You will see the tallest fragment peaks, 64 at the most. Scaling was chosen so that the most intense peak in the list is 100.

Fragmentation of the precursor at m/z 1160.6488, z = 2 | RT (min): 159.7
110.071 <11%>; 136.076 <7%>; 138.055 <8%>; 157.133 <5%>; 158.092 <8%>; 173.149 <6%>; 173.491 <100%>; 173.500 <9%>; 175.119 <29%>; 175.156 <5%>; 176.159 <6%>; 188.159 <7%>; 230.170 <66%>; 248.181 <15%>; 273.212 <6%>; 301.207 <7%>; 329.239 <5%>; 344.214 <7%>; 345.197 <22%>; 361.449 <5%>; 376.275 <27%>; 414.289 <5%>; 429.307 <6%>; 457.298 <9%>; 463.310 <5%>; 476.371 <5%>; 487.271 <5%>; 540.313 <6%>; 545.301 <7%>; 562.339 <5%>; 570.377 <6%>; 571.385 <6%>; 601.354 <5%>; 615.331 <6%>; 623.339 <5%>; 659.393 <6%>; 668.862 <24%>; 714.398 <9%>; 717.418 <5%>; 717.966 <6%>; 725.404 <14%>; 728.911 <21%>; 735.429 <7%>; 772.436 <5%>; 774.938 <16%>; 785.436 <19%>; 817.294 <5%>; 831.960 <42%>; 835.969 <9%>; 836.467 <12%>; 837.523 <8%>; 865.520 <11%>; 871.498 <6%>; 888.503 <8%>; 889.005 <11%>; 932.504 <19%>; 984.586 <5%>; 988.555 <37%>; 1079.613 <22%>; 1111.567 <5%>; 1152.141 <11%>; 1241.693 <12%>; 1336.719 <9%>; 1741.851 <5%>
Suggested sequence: [TMT6plex]-DYK[TMT6plex]VDQEIVNIIQER
Estimated probability: 99%
PTMs: a TMT 6/10/11-plex tag on the N-terminus and a TMT 6/10/11-plex tag on K3; Molecular formula: C97[13C]8H172N24[15N]2O32; Precursor error: -0.4 ppm; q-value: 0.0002; Measured neutral mass: 2319.283 Da; Order not fixed by the main ion series: Y2-K3, V4-D5, Q6-E7, I12-E14
Peaks accounted for:
175.119 → y1
545.301 → y4
772.436 → y6
871.498 → y7
984.586 → y8
1241.693 → y10
988.555 → y14^2
345.197 → b1
865.520 → b3
1079.613 → b5
1336.719 → b7
668.862 → b7^2
725.404 → b8^2
774.938 → b9^2
831.960 → b10^2
888.503 → b11^2
158.092 → y1-NH3
837.523 → a3
1152.141 → precursor-NH3^2
735.429 → internal YK[TMT6plex]VD
136.076 → immonium Y
230.170 → whole tag
889.005 → b11^2 isotope

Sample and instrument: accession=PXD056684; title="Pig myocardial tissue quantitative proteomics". Taxon: Sus scrofa domesticus. Experimental condition: strain: Large White; material: myocardial tissue. Protease for the digest: trypsin. Recorded with HCD fragmentation (instrument: Orbitrap Fusion).